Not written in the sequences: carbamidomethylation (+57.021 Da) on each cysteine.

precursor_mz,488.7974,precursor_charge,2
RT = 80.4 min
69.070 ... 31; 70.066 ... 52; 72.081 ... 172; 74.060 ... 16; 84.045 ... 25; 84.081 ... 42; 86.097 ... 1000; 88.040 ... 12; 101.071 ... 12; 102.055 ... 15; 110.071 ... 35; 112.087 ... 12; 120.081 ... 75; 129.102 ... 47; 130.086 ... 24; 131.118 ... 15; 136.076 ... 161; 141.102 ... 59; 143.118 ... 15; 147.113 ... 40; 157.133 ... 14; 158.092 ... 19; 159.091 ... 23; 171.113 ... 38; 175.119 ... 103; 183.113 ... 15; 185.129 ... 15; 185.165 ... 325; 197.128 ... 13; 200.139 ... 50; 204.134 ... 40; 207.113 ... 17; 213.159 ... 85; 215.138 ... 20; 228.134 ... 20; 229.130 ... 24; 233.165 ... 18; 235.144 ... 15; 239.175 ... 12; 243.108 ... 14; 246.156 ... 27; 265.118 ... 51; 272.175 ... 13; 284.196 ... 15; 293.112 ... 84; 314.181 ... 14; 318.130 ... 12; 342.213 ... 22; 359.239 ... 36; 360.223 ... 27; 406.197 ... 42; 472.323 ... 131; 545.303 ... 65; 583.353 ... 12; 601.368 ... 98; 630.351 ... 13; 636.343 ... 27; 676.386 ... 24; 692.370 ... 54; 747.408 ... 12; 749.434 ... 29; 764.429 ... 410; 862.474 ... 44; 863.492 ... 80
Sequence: IVYEILAR [high, 90%]
Calculated monoisotopic mass: 975.5753 Da
Precursor mass error: +5.0 ppm
Explained intensity: 73%
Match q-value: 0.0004
From protein: Anoctamin (MEDL_32755, A0A8S3SME7)
Position in protein: 275-282
Species: Mytilus edulis
Precursor neutral mass: 975.580 Da
Residues the ladder does not order: none
Annotated peaks:
* 72.08 = Imm-V
* 84.05 = Imm-E-H2O
* 86.10 = Imm-L/I
* 102.06 = Imm-E
* 112.09 = Imm-R-NH3
* 136.08 = Imm-Y
* 157.13 = LA-CO internal
* 158.09 = y_1-NH3
* 175.12 = y_1
* 185.13 = LA internal
* 185.17 = a_2
* 213.16 = b_2
* 229.13 = y_2-NH3
* 246.16 = y_2
* 265.12 = YE-CO internal
* 293.11 = YE internal
* 342.21 = y_3-NH3
* 359.24 = y_3
* 406.20 = YEI internal
* 472.32 = y_4
* 583.35 = y_5-H2O
* 601.37 = y_5
* 747.41 = y_6-NH3
* 764.43 = y_6
* 863.49 = y_7

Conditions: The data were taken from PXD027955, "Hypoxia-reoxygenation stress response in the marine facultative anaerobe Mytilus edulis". The material is from Mytilus edulis. Conditions of this sample: material: digestive gland mitochondria; extract: phosphoprotein enrichment; treatment: normoxic control. The peptides come from proteins digested with trypsin. Acquisition was done on Q Exactive.